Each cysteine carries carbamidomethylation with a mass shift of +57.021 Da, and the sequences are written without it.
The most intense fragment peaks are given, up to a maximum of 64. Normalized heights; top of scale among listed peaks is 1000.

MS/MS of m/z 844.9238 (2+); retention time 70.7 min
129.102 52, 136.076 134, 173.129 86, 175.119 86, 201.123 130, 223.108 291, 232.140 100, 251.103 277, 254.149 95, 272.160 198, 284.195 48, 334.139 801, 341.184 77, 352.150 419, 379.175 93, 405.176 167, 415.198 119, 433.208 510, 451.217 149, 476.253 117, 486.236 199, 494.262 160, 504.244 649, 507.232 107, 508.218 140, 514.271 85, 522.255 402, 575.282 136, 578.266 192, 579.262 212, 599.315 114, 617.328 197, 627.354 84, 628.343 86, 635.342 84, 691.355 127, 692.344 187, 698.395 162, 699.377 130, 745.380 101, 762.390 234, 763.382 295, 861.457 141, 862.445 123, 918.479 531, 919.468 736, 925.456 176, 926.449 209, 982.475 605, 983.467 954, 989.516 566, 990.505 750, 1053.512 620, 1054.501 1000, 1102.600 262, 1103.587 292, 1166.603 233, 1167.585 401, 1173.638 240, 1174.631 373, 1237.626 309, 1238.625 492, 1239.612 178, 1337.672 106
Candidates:
- SYTVAIAGYALAQM[+15.9949]GR isolated at M+1 (50%)
- SYTVAIAGYALAQ[+0.9840]M[+15.9949]GR (30%)
- something else (20%)
Deamidation and a 13C precursor both add about 1 Da.
Precursor neutral mass: 1687.833 Da (M+1 peak)
Peak assignments (first sequence): b3-H2O = 334.139; b5-H2O = 504.244; y10 = 1053.512; y9 = 982.475; y10-CH4SO = 989.516; y9-CH4SO = 918.479; b4-H2O = 433.208; y12 M+1 = 1238.625; b3 = 352.150; b5 = 522.255; y12 = 1237.626; a2 = 223.108; b2 = 251.103; y11-CH4SO = 1102.600; y12-CH4SO = 1173.638; y7 = 762.390; y11 = 1166.603; b9 = 926.449; TVA internal = 272.160; b6-H2O = 617.328; y5 = 578.266; y8 = 925.456; y7-CH4SO = 698.395; a5 = 494.262; b4 = 451.217; y8-CH4SO = 861.457; y11-NH3^2 = 575.282; Y immonium = 136.076; TV internal = 201.123; y6 = 691.355; y4 = 507.232; b8-H2O = 745.380; y2 = 232.140; TVA-H2O internal = 254.149; y3 = 379.175; y1 = 175.119; TV-CO internal = 173.129; y5-CH4SO = 514.271; y6-CH4SO = 627.354; b6 = 635.342; VAI internal = 284.195

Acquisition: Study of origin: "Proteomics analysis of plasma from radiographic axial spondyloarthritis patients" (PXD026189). The sample was prepared from Homo sapiens. Proteins were digested with trypsin. These spectra were measured on Q Exactive HF.